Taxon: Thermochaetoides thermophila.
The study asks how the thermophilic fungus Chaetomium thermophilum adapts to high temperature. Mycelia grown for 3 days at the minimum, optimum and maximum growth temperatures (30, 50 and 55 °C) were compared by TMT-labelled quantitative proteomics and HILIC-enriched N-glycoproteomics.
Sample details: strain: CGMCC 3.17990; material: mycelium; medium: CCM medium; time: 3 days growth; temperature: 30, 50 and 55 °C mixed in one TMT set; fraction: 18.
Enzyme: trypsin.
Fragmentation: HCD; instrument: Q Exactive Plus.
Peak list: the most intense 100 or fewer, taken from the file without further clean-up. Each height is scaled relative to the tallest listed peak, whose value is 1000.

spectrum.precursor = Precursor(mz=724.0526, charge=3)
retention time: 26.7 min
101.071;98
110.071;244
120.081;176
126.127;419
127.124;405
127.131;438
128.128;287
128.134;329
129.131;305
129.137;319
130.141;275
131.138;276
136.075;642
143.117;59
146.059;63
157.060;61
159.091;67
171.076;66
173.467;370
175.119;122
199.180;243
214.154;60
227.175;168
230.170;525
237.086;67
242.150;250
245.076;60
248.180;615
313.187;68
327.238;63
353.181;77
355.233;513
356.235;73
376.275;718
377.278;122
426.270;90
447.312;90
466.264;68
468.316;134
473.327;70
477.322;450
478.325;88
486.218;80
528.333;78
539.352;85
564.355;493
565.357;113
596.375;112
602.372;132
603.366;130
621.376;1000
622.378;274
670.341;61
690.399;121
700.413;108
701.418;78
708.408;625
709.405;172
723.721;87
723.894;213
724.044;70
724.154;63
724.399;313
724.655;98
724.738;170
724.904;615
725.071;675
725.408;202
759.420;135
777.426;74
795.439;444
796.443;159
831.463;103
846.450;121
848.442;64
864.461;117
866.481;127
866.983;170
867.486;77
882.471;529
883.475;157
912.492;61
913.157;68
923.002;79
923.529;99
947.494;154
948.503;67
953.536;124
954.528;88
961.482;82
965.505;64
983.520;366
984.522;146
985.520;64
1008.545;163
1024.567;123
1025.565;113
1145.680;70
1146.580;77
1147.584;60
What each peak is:
376.28: y1
477.32: y2
564.36: y3
621.38: y4
708.41: y5
795.44: y6
882.47: y7
983.52: y8
1146.58: y9
227.18: b2
355.23: b3
468.32: b4
539.35: b5
596.38: b6
953.54: b9
1024.57: b10
603.37: y4-H2O
690.40: y5-H2O
777.43: y6-H2O
864.46: y7-H2O
965.51: y8-H2O
199.18: a2
327.24: a3
214.15: int. LQ-CO
242.15: int. LQ
245.08: int. ED
313.19: int. QLA
426.27: int. LQLA
101.07: Imm-Q
136.08: Imm-Y
230.17: whole tag
126.13: reporter
127.12: reporter
127.13: reporter
128.13: reporter
128.13: reporter
129.13: reporter
129.14: reporter
130.14: reporter
131.14: reporter
356.24: b3 13C
377.28: y1 13C
478.33: y2 13C
565.36: y3 13C
622.38: y4 13C
709.41: y5 13C
796.44: y6 13C
883.48: y7 13C
984.52: y8 13C
985.52: y8 13C2
1025.57: b10 13C
1147.58: y9 13C
Suggested sequence: LLQLAGIEDAYTSSSGSTK[TMT6plex] [99%]
Mods: a TMT 6/10/11-plex tag on K19 | Molecular formula: C91[13C]4H157N22[15N]O34 | Precursor error: -0.4 ppm | Matched intensity: 65% | Bond coverage: 15 of 18 | From protein: Small ribosomal subunit protein uS5 (CTHT_0047910, G0SAV4) | Neutral mass: 2169.136 Da